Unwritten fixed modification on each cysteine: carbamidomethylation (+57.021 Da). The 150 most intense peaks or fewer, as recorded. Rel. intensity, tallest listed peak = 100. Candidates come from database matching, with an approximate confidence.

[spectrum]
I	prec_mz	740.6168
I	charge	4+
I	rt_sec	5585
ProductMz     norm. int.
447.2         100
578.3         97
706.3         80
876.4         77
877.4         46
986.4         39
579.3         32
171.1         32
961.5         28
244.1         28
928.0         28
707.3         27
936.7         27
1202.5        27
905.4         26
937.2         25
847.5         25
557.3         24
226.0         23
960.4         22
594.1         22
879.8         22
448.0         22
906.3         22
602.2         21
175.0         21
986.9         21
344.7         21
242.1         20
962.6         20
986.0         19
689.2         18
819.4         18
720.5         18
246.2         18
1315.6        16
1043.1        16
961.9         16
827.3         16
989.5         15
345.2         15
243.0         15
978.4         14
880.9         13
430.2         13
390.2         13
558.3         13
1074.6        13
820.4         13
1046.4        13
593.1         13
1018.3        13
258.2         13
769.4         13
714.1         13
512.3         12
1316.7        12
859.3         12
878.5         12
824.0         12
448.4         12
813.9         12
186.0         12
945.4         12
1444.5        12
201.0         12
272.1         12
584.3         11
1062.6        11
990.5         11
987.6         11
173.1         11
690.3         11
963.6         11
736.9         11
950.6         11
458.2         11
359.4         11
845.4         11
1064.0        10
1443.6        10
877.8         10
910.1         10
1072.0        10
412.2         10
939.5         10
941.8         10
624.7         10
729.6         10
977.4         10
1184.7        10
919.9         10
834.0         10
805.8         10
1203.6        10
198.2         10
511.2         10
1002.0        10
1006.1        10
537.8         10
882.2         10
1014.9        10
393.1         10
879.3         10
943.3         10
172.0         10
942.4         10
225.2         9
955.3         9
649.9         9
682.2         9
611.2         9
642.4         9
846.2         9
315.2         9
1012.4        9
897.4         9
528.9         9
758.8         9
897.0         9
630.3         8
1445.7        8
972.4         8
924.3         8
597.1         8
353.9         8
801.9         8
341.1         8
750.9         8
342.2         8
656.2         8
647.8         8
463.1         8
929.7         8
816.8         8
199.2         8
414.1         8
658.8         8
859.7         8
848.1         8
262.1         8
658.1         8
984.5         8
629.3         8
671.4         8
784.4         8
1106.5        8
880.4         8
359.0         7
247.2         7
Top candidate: ENPRNFSDNQLQEGKNVIGLQMGTNR
Conf.: confident, 99%
Competing matches: none close
Matched intensity: 39%
Backbone bonds with an ion: 18 of 25
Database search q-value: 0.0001
Protein match: Transgelin-2 (Tagln2, Q9WVA4)
Protein positions: 157-182
Protein's organism: Mus musculus
Neutral mass: 2958.438 Da
Matched peaks:
447.2  y4
578.3  y5
706.3  y6
876.4  y8
877.4  y8 M+1
986.4  b17++
579.3  y5 M+1
171.1  b3++
244.1  b2
707.3  y6 M+1
936.7  b16++
1202.5  b10
226.0  b2-H2O
960.4  b8
175.0  y1
819.4  y7
1315.6  b11
827.3  b7-H2O
989.5  y9
430.2  y4-NH3
390.2  y3
1316.7  b11 M+1
1444.5  b12 M+1
990.5  y9 M+1
845.4  b7
1443.6  b12
1203.6  b10 M+1
537.8  b9++
942.4  b8-H2O
611.2  b5
758.8  y14++
341.1  b3
658.8  b11++

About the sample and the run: The sample comes from Mus musculus. Digestion of the proteins employed trypsin. Fragment masses are of low resolution, good to about 0.5 m/z.